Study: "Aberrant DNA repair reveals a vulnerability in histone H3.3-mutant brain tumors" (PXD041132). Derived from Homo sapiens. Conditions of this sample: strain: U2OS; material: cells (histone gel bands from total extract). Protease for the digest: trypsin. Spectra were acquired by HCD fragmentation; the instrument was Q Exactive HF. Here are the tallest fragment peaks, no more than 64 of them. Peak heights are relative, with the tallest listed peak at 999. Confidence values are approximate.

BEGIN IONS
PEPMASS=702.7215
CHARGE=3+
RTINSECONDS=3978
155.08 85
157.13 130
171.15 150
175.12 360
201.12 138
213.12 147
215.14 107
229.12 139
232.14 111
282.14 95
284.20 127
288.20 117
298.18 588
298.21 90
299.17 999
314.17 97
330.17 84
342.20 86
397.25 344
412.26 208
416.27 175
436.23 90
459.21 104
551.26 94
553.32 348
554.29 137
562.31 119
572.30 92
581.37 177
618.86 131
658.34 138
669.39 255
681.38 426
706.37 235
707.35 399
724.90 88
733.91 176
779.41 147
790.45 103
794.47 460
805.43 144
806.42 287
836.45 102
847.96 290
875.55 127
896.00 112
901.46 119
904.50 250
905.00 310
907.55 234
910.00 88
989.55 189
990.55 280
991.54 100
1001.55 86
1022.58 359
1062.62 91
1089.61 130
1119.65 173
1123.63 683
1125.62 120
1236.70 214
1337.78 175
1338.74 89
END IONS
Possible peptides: {"NK[+56.0262]LDLETLTDILQHQIR": 0.90}
Mods: propionylation on K2 | Chemical formula: C92H156N26O30 | Calculated mass: 2105.1481 Da | Precursor error: -2.6 ppm | Bond coverage: 15 of 16 | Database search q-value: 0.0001 | Neutral mass: 2105.143 Da | Residues the ladder does not order: N1-K2
Explained peaks: 175.12 [y1] | 201.12 [internal LD-CO] | 215.14 [internal TL] | 229.12 [internal LD] | 282.14 [b2-NH3] | 288.20 [y2] | 298.21 [internal K[+56.0262]L] | 299.17 [b2] | 330.17 [internal LTD] | 342.20 [internal LDL] | 412.26 [b3] | 416.27 [y3] | 459.21 [internal DLET] | 553.32 [y4] | 562.31 [y9^2+] | 618.86 [y10^2+] | 669.39 [y11^2+] | 681.38 [y5] | 724.90 [y12-H2O^2+] | 733.91 [y12^2+] | 790.45 [y13^2+] | 794.47 [y6] | 847.96 [y14^2+] | 896.00 [y15-NH3^2+] | 901.46 [b15-NH3^2+] | 904.50 [y15^2+] | 905.00 [y15^2+ M+1] | 907.55 [y7] | 1022.58 [y8] | 1123.63 [y9] | 1236.70 [y10] | 1337.78 [y11]